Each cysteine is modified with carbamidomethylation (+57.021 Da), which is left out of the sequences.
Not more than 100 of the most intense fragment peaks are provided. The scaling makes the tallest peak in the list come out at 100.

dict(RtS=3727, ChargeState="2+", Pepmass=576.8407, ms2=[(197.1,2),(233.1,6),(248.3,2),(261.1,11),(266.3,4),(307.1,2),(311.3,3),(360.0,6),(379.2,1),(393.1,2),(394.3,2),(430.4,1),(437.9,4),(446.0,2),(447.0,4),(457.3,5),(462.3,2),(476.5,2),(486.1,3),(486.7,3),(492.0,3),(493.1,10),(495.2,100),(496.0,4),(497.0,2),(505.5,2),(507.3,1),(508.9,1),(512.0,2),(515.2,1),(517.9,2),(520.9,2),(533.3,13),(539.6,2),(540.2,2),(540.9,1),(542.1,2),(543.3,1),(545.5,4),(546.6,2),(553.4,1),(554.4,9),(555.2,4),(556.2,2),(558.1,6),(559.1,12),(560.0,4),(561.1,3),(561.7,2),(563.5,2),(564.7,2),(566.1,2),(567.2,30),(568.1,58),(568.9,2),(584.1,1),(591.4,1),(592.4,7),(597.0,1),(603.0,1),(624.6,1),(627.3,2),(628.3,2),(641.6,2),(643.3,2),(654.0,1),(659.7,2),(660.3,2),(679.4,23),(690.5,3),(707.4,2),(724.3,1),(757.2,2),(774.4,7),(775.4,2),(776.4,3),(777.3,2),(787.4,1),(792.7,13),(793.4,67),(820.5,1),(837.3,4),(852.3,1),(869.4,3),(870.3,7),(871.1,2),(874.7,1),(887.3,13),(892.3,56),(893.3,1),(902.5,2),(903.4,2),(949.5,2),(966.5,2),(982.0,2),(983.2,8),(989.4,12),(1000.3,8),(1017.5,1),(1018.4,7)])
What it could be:
1. YPVNSVNILK[Label:13C(6)], very high
Modified residues: a heavy SILAC label on K10; Molecular formula: C47[13C]6H87N13O15; Precursor mass error: +2.0 ppm; Backbone bonds with an ion: 8 of 9; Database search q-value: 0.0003
Fragment matches:
493.1,y4
679.4,y6
793.4,y7
892.3,y8
989.4,y9
495.2,y9^2+
261.1,b2
360.0,b3
774.4,b7
887.3,b8
1000.3,b9
757.2,b7-NH3
869.4,b8-H2O
870.3,b8-NH3
233.1,a2
568.1,precursor-H2O^2+
893.3,y8 M+1

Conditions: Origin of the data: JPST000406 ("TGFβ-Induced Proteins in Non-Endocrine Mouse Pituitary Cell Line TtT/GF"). The sample analysed here came from Mus musculus. Sample details: strain: TtT/GF; material: cultured cells; silac mix: vehicle (light) and TGFβ (heavy); fraction: fraction 21. Proteolysis: trypsin. The measurements were made on LTQ Orbitrap. Low-resolution MS/MS; allow 0.5 m/z on fragment masses.